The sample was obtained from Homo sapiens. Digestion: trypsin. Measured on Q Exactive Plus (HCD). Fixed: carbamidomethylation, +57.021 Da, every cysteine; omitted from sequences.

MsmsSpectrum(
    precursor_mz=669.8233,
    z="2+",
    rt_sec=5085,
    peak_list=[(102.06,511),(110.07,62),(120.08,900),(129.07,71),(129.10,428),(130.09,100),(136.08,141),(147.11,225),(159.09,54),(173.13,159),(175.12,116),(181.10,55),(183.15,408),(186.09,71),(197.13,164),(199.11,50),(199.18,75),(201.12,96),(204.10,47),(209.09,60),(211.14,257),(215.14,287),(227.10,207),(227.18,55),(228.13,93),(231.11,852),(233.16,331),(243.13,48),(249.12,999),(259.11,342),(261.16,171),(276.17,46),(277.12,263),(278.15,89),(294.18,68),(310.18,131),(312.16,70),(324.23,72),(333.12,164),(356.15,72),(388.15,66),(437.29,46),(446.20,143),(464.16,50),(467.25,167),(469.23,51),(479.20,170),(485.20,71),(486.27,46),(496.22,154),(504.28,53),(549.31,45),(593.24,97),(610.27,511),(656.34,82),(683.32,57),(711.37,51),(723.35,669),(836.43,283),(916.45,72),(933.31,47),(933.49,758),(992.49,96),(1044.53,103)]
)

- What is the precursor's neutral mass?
  1337.632 Da, the result of (m/z minus 1.00728) times 2.

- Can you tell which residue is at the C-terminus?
  K = lysine.

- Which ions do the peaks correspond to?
  y1 = 147.11 | y3 = 496.22 | y4 = 610.27 | y5 = 723.35 | y6 = 836.43 | y7 = 933.49 | y7²⁺ = 467.25 | b2 = 277.12 | y1-H2O = 129.10 | y1-NH3 = 130.09 | y3-NH3 = 479.20 | y4-NH3 = 593.24 | y8-H2O = 1044.53 | b2-H2O = 259.11 | b3-H2O = 388.15 | b4-H2O = 485.20 | b6-H2O = 711.37 | a1 = 102.06 | a2 = 249.12 | internal PL-CO = 183.15 | internal EP-CO = 199.11 | internal LL-CO = 199.18 | internal EP-H2O = 209.09 | internal PL = 211.14 | internal EP = 227.10 | internal LL = 227.18 | internal LN = 228.13 | internal PLL = 324.23 | internal NW[Oxidation]M[Oxidation] = 464.16 | immonium F = 120.08 | immonium W = 159.09

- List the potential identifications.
  EFEPLLNW[Oxidation]M[Oxidation]K (strong, 90%)

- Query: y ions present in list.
  y1, y3, y4, y5, y6 and y7.

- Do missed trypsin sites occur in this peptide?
  There are none.

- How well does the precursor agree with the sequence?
  The error is -0.4 ppm relative to the theoretical m/z of 669.8236.

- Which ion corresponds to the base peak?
  You are looking at a2 at m/z 249.12, which corresponds to the first 2 residues (EF), charge 1+, minus CO.